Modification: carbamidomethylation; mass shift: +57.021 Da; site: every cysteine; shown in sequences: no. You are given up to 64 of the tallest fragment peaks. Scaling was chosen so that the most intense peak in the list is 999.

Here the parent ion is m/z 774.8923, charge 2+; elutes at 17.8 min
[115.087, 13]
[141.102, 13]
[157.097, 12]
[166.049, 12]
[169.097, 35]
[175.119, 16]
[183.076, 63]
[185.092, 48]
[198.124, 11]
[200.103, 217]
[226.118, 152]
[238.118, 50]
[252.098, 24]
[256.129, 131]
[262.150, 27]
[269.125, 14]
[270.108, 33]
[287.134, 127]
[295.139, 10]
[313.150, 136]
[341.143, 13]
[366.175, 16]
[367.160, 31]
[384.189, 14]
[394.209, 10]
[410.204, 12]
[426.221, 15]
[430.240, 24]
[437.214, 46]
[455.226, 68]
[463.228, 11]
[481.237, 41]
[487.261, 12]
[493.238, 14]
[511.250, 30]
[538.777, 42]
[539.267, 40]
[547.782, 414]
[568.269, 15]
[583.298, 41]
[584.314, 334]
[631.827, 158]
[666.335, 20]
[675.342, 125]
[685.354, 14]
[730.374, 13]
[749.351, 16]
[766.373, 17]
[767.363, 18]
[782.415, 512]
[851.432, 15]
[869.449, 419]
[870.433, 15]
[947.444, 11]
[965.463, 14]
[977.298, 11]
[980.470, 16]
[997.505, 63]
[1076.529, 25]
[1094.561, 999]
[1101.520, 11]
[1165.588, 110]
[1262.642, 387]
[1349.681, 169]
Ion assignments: 141.102 [internal PA-CO], 157.097 [internal SP-CO], 169.097 [internal PA], 175.119 [y1], 183.076 [b2-NH3], 185.092 [internal SP], 198.124 [internal PQ-CO], 200.103 [b2], 226.118 [internal PQ], 238.118 [internal SPA-H2O], 256.129 [internal SPA], 262.150 [y2], 269.125 [b3-H2O], 270.108 [b3-NH3], 287.134 [b3], 295.139 [internal QSP-H2O], 313.150 [internal QSP], 366.175 [b4-H2O], 367.160 [b4-NH3], 384.189 [b4], 394.209 [internal PAPQ], 410.204 [internal PQSP], 426.221 [y9-H2O²⁺], 430.240 [y4], 437.214 [b5-H2O], 455.226 [b5], 481.237 [internal PAPQS], 487.261 [y5], 511.250 [internal PQSPT], 538.777 [y11-H2O²⁺], 539.267 [y11-NH3²⁺], 547.782 [y11²⁺], 583.298 [y12²⁺], 584.314 [y6], 631.827 [y13²⁺], 666.335 [y14-H2O²⁺], 675.342 [y14²⁺], 685.354 [y7], 730.374 [y15-H2O²⁺], 749.351 [b8-H2O], 766.373 [parent-NH3²⁺], 767.363 [b8], 782.415 [y8], 851.432 [y9-H2O], 869.449 [y9], 947.444 [b10-H2O], 965.463 [b10], 980.470 [y10-NH3], 997.505 [y10], 1094.561 [y11], 1101.520 [b12-H2O], 1165.588 [y12], 1262.642 [y13], 1349.681 [y14]
Peptide candidates:
- AQSPAPQSPTPGPASR (prob. 0.99)
Modifications: none
Monoisotopic mass: 1547.7692 Da
Share of listed intensity explained: 97%
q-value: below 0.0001
Protein: Uncharacterized protein (SMACR_12856, A0A8S8ZK98)
Location: 8-23
Taxon: Sordaria macrospora
Precursor neutral mass: 1547.770 Da
Residues whose order the peaks leave open: A1-Q2, P13-A14

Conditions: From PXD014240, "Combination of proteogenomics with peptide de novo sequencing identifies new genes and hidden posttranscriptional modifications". The sample under study is from Sordaria macrospora. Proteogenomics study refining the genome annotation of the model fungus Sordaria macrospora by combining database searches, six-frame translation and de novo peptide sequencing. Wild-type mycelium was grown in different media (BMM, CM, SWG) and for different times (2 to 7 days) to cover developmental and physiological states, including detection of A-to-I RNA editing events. The sample: strain: R19027 (wild type); genotype: wild type; genome: PRJNA391581; material: mycelium; time: 7 days; medium: BMM liquid medium; method: trypsin digestion, pH 8. The digestion used trypsin.